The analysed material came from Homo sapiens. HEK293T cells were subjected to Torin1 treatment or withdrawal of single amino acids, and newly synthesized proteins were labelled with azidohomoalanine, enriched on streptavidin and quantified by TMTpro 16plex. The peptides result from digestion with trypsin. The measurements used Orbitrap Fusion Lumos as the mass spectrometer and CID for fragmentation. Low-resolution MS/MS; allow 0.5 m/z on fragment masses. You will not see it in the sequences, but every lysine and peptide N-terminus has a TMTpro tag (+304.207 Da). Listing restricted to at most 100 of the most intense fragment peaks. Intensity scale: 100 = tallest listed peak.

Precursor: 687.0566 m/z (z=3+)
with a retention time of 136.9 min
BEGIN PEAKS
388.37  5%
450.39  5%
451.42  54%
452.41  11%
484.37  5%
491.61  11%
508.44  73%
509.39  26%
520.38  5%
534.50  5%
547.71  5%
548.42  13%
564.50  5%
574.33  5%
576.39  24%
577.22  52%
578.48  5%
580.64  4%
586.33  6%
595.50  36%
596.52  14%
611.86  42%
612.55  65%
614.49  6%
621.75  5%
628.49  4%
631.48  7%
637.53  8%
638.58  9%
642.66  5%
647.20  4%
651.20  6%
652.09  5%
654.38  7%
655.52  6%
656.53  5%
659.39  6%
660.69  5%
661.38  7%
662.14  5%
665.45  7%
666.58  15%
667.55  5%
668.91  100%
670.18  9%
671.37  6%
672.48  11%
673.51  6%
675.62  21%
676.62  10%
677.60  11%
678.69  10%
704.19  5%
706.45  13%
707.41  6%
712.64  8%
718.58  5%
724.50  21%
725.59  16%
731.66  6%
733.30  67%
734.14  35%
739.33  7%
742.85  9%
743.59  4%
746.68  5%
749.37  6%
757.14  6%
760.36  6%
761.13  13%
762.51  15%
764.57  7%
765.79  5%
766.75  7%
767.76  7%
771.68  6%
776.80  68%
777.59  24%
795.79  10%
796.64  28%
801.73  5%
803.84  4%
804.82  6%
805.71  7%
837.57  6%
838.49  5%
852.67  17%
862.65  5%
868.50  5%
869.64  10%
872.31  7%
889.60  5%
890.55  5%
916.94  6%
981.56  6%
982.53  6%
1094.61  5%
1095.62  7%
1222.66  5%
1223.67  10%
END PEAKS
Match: DGLDYILGALESGK (0.99)
PTMs: only the fixed ones; Calculated mass: 2058.1494 Da; Precursor mass error: -0.7 ppm; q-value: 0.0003; Source protein: Nucleolar MIF4G domain-containing protein 1 (NOM1, Q5C9Z4); Species: Homo sapiens; Precursor neutral mass: 2058.148 Da
Peak labels: 451.42 (y1), 508.44 (y2), 595.50 (y3), 724.50 (y4), 837.57 (y5), 868.50 (b5), 981.56 (b6), 1094.61 (b7), 576.39 (b8 2+), 1222.66 (b9), 611.86 (b9 2+), 733.30 (b11 2+), 776.80 (b12 2+), 706.45 (y4-H2O), 452.41 (y1 M+1), 509.39 (y2 M+1), 707.41 (y4-H2O M+1)